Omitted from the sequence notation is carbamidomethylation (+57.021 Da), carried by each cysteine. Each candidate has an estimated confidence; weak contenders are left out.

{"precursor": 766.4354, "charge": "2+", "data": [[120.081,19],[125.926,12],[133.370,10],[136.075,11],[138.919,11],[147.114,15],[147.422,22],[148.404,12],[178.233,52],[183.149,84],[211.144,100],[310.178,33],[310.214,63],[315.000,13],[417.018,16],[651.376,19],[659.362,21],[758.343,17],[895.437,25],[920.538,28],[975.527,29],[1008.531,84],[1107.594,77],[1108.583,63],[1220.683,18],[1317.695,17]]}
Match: LTPLVLEN(+0.98)DIIYK (98%)
Modifications: deamidation on N8 | Molecular formula: C72H118N14O22 | Monoisotopic mass: 1530.8545 Da | Error: +1.1 ppm | Intensity explained: 39% | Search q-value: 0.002 | Source protein: Hermansky-Pudlak syndrome 5 protein homolog (LOC113500010, A0A7E5W720) | Protein positions: 562-574 | Protein's organism: Trichoplusia ni | Measured neutral mass: 1530.856 Da | Order not fixed by the main ion series: L1-P3, E7-N8, D9-I11
Matched peaks: imm(Y) 136.08, y1 147.11, y2 310.18, internal PLV 310.21, y5 651.38, y7 895.44, y8 1008.53, y9 1107.59, y10 1220.68

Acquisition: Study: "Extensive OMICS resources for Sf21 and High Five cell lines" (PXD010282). Species listed for the study: Spodoptera frugiperda and Trichoplusia ni. Sample conditions: strain: High Five; material: cells; extract: tryptic peptides, high pH reversed-phase prefractionated; method: MaxQuant Andromeda peak list, HCD FTMS. The protein sample was treated with trypsin for digestion. Fragment peaks have been charge-reduced to 1+ wherever their charge could be determined.